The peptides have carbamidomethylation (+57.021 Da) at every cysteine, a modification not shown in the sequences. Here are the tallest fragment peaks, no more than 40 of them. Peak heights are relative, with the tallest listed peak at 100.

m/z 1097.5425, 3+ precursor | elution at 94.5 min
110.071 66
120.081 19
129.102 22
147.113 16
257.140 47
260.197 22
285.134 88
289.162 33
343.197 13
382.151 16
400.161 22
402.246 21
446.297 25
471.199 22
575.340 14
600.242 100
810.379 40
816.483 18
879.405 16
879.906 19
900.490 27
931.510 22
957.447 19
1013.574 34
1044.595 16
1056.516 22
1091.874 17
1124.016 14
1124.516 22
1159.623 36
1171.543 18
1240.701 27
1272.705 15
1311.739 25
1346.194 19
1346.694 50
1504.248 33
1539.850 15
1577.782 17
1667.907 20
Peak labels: y1 +K 147.113; y2 +L 260.197; y4 +SV 446.297; y5 +E 575.340; y7 +QL 816.483; y8 +D 931.510; y9 +I 1044.595; y10 +D 1159.623; y11 +I 1272.705; y23++ 1346.194; b2 +HF 285.134; b3 +D 400.161; b4 +A 471.199; b5 +E 600.242; b7 +PI 810.379; b8 +F 957.447; b9 +V 1056.516; b10 +D 1171.543; b15++ 879.405; b19++ 1124.016; y1-H2O 129.102; b3-H2O 382.151; a2 257.140; parent-NH3+++ 1091.874; imm H 110.071; imm F 120.081; b15++ iso1 879.906; b19++ iso1 1124.516; y23++ iso1 1346.694
Proposed sequence: HFDAEPIFVDIDKDDFNIDIDQLESVLK
P(correct): 0.99
Modified residues: none
Precursor mass error: +0.8 ppm
Matched intensity: 76%
Protein's organism: Sulfurospirillum multivorans
Stretches of unproven order: H1-F2, P6-I7, I11-D15, F16-N17, Q22-L23, S25-V26
Likely also present: LTAGLAGADLANIINEAALLGGR, charge 2, m/z 1097.61; its peaks: y3 289.162; b4 343.197; y4 402.246; y9 900.490; y10 1013.574; y12 1240.701; y13 1311.739; y15 1539.850; y17 1667.907

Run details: Organisms in this study: Sulfurospirillum multivorans and Sulfurospirillum cavolei NBRC 109482. Cells lysed by bead mill; crude extract run briefly into SDS gel, band excised, reduced, alkylated, trypsin digested, ZipTip desalted; nano-LC C18 90 min gradient, Orbitrap Fusion DDA with HCD. The sample: material: cells; extract: crude extract, short SDS gel cleanup. Digestion protease: trypsin. Acquired on Orbitrap Fusion with HCD.